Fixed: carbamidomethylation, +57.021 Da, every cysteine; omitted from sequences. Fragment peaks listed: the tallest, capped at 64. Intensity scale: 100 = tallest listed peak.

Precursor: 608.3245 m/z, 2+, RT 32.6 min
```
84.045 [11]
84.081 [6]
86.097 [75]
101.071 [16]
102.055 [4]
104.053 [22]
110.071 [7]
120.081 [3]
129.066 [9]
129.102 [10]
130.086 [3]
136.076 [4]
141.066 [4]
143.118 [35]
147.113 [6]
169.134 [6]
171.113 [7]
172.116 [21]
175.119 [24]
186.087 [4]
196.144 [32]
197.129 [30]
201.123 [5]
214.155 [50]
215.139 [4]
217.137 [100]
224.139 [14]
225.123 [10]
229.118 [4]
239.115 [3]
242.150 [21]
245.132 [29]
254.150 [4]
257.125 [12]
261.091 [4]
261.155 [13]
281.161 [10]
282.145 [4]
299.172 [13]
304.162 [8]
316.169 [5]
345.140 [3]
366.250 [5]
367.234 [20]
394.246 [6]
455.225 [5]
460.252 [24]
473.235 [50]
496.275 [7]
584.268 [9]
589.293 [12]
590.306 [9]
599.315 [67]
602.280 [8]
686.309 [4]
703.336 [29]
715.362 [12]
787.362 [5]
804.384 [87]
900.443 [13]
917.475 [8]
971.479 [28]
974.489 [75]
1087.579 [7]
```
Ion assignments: 175.119 y1 +R, 304.162 y2 +E, 460.252 y4 +GV, 589.293 y5 +E, 703.336 y6 +N, 804.384 y7 +T, 917.475 y8 +I, 974.489 y9 +G, 1087.579 y10 +L, 242.150 b2 +QL, 299.172 b3 +G, 686.309 y6-NH3, 787.362 y7-NH3, 900.443 y8-NH3, 224.139 b2-H2O, 225.123 b2-NH3, 281.161 b3-H2O, 282.145 b3-NH3, 394.246 b4-H2O, 496.275 b5-NH3, 101.071 a1, 214.155 a2, 599.315 p-H2O++, 143.118 internal LG-CO, 171.113 internal LG, 197.129 internal IT-H2O, 201.123 internal VE-CO, 215.139 internal IT, 229.118 internal VE, 345.140 internal TNE, 84.045 immonium E-H2O, 86.097 immonium L/I, 102.055 immonium E
Top hit: QLGITNEGVER
Confidence: 90%
Modifications: none
Monoisotopic mass: 1214.6255 Da
Error: +7.3 ppm
Cleavages seen: 9 of 10
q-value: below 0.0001
Protein: FAD-binding domain protein (MXAN_4302, Q1D4E6)
Position in protein: 578-588
Organism: Myxococcus xanthus
Observed mass: 1214.634 Da
Probably mixed in: MIAGQLEPDGGK [z=2] - 147.113 y1, 245.132 b2, 261.155 y3, 316.169 b3, 473.235 y5, 602.280 y6, 715.362 y7, 971.479 y10

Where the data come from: The sample was sourced from Myxococcus xanthus DK 1622. Sample details: strain: DK1622 derivative. Digestion of the proteins employed trypsin. Instrument = Q Exactive.